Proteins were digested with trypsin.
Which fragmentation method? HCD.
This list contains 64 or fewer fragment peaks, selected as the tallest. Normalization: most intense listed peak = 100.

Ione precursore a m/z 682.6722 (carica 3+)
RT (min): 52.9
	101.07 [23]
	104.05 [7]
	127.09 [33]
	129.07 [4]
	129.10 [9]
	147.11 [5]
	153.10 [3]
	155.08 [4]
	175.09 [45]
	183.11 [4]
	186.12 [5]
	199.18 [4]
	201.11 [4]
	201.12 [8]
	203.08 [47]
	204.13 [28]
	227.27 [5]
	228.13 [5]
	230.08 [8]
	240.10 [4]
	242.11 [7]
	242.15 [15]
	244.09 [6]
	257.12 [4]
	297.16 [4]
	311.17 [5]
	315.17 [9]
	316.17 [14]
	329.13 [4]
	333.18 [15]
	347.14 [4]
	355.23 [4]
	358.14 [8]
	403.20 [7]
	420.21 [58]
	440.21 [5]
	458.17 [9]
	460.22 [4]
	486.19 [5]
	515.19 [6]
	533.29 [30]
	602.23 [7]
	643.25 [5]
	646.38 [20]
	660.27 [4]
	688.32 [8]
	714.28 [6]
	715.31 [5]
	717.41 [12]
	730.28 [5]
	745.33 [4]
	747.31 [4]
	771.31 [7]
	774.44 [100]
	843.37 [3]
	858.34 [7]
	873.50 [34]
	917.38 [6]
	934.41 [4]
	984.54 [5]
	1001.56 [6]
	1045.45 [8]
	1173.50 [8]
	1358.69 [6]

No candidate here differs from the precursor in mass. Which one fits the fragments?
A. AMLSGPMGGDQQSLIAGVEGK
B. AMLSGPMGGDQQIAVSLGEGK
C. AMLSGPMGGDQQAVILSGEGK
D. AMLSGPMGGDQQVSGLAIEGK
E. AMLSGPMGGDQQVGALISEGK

Chosen: E (AMLSGPMGGDQQVGALISEGK). A count of matched b and y ions gives 15 for A, 15 for B, 15 for C, 16 for D and 20 for E.

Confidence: confident
Annotation: {"101.07": "imm. Q", "104.05": "imm. M", "127.09": "internal GP-28", "129.07": "internal GA", "129.10": "y_1-18", "147.11": "y_1", "155.08": "internal GP", "175.09": "a_2", "183.11": "internal LS-18", "186.12": "y_2-18", "201.12": "internal LS", "203.08": "b_2", "204.13": "y_2", "228.13": "internal QV", "230.08": "internal GGD", "242.11": "internal SGP", "242.15": "internal GAL", "244.09": "internal DQ", "257.12": "internal QQ", "315.17": "y_3-18", "316.17": "b_3", "333.18": "y_3", "355.23": "internal GALI", "358.14": "internal GGDQ", "403.20": "b_4", "420.21": "y_4", "458.17": "internal PMGGD", "460.22": "b_5", "533.29": "y_5", "646.38": "y_6", "688.32": "b_7", "717.41": "y_7", "745.33": "b_8", "774.44": "y_8", "873.50": "y_9", "917.38": "b_10", "984.54": "y_10-17", "1001.56": "y_10", "1045.45": "b_11", "1173.50": "b_12", "1358.69": "y_14"}